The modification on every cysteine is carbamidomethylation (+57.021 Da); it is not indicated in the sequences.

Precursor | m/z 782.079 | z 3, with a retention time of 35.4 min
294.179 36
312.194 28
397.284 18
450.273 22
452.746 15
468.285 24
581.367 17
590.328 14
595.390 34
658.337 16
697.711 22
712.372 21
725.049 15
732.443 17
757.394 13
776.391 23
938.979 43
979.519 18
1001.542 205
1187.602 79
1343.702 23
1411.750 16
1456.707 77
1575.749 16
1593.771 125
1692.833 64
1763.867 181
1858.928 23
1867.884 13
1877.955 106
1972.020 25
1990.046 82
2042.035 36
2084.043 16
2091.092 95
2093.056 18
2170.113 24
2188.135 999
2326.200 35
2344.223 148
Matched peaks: 590.328 is y_6, 776.391 is y_8 +GE, 452.746 is y_9^2+ +K, 1001.542 is y_10 +P, 1456.707 is y_14, 1593.771 is y_15 +H, 1692.833 is y_16 +V, 1763.867 is y_17 +A, 938.979 is y_18^2+ +I, 1990.046 is y_19 +L, 2091.092 is y_20 +T, 2188.135 is y_21 +P, 468.285 is b_5, 581.367 is b_6 +I, 1343.702 is b_13, 1575.749 is y_15-H2O, 1858.928 is y_18-H2O, 1972.020 is y_19-H2O, 2170.113 is y_21-H2O, 450.273 is b_5-H2O, 712.372 is b_14-NH3^2+, 2344.223 is precursor, 294.179 is internal PTL-H2O, 312.194 is internal PTL
Likeliest peptide: GVPTLIAVHPENDPKGEGMAIAK
Probability: 0.99
Other possibilities: -
Modifications: none | Molecular formula: C103H170N28O32S | Calculated monoisotopic mass: 2343.2257 Da | Matched intensity: 83% | Cleavages seen: 12 of 22 | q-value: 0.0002 | Measured neutral mass: 2343.215 Da | Specificity: one end was not made by the enzyme | Stretches of unproven order: G1-V2, P10-D13, G16-E17, G18-K23

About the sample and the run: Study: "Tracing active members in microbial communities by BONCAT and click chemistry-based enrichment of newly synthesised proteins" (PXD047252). Species in the dataset: Saccharomyces cerevisiae and Escherichia coli str. K-12 substr. W3110. The study develops a workflow to enrich newly synthesised proteins labelled by BONCAT (azidohomoalanine) using click chemistry and streptavidin affinity capture for metaproteomics. It was tested on a mixture of AHA-labelled E. coli shifted from glucose to lactose and unlabelled yeast. It was then applied to a laboratory biogas reactor community shifted from glucose to ethanol. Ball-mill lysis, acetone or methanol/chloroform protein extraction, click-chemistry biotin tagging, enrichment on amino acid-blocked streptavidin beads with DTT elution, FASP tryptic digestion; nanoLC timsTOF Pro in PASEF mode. Sample details: extract: newly synthesised protein eluate (amino acid-blocked streptavidin beads). enzyme=trypsin. These spectra were measured on Bruker Daltonics timsTOF series.